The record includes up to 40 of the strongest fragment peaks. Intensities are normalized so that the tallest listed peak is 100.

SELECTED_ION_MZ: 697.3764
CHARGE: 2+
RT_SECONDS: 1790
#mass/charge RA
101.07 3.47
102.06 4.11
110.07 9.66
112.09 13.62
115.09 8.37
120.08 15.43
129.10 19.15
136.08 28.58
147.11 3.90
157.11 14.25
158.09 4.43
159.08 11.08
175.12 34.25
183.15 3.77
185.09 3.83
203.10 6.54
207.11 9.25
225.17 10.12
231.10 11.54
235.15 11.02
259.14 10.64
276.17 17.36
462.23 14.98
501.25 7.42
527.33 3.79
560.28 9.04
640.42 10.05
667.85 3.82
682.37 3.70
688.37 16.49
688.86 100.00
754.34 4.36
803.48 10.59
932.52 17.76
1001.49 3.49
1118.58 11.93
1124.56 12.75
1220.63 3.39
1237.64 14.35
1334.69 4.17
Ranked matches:
#1 RISGLIYEE(+57.02)TR | very likely, 90%
Modifications: carbamidomethylation on E9 | Monoisotopic mass: 1392.7361 Da | Intensity explained: 69% | Residues whose order the peaks leave open: S3-L5
Assignments:
| m/z | ion |
|---|---|
| 175.12 | y1 |
| 276.17 | y2 |
| 462.23 | y3 |
| 754.34 | y5 |
| 1124.56 | y9 |
| 1237.64 | y10 |
| 527.33 | b5 |
| 640.42 | b6 |
| 803.48 | b7 |
| 932.52 | b8 |
| 1118.58 | b9 |
| 157.11 | y1-H2O |
| 158.09 | y1-NH3 |
| 259.14 | y2-NH3 |
| 1220.63 | y10-NH3 |
| 688.37 | prec-H2O++ |
| 688.86 | prec-NH3++ |
| 102.06 | E immonium |
| 112.09 | R-NH3 immonium |
| 136.08 | Y immonium |

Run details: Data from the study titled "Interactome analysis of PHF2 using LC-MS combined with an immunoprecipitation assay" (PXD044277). Sample species: Homo sapiens. Cleavage enzyme: trypsin. Spectra were recorded on Q Exactive using HCD fragmentation.